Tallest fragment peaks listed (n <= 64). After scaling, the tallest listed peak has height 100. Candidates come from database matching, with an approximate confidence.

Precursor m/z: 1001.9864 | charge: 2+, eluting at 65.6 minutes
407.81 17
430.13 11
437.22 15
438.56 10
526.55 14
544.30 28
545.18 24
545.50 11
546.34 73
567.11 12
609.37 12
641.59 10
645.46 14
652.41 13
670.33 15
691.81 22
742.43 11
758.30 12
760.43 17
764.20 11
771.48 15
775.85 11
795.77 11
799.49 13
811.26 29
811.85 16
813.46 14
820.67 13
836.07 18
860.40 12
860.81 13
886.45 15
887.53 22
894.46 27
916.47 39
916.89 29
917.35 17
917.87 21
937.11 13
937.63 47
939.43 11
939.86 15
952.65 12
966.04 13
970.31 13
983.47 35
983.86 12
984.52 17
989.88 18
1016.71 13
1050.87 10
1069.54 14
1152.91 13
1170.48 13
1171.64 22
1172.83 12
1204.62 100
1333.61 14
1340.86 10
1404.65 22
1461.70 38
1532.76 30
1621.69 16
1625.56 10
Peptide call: GSAPSAAGAEPAFDEAADLKK
Assignment confidence: strong
PTMs: none | Calculated monoisotopic mass: 2001.9643 Da | Precursor mass error: -3.0 ppm | Explained intensity: 23% | Cleavages seen: 7 of 20 | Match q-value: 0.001 | Protein: serine--tRNA ligase (AB1Y20_003717, A0AB34J7L4)
Assigned peaks:
* 645.46 = y6
* 1204.62 = y11
* 1333.61 = y12
* 1404.65 = y13
* 1461.70 = y14
* 1532.76 = y15
* 894.46 = y18++
* 670.33 = b9
* 799.49 = b10
* 652.41 = b9-H2O

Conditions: Source species: Prymnesium parvum. Proteolysis was carried out with trypsin. Instrument and fragmentation method: Orbitrap Fusion, CID. Fragments were measured at unit resolution, so match them within 0.5 m/z.